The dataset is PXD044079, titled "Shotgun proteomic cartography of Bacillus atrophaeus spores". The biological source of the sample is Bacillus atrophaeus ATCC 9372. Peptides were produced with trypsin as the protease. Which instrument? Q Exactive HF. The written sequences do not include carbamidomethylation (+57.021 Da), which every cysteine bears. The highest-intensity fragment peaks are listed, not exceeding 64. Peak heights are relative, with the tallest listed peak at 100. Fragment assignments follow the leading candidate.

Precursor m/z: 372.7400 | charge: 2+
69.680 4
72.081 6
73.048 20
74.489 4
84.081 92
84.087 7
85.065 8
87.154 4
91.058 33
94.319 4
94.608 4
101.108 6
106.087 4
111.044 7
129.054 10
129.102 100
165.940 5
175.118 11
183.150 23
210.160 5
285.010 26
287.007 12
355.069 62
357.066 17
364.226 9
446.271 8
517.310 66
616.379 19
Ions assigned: [(84.08, "imm. K-NH3"), (517.31, "y5"), (616.38, "y6"), (175.12, "y1"), (364.23, "precursor-NH3(2+)"), (446.27, "y4"), (72.08, "imm. V"), (101.11, "a1"), (210.16, "b2-H2O")]
Assignment: KVAGTLR (confident)
PTMs: none
Chemical formula: C32H61N11O9
Precursor error: +0.1 ppm
Cleavages seen: 4 of 6
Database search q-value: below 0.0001
Observed mass: 743.465 Da
Order not fixed by the main ion series: G4-L6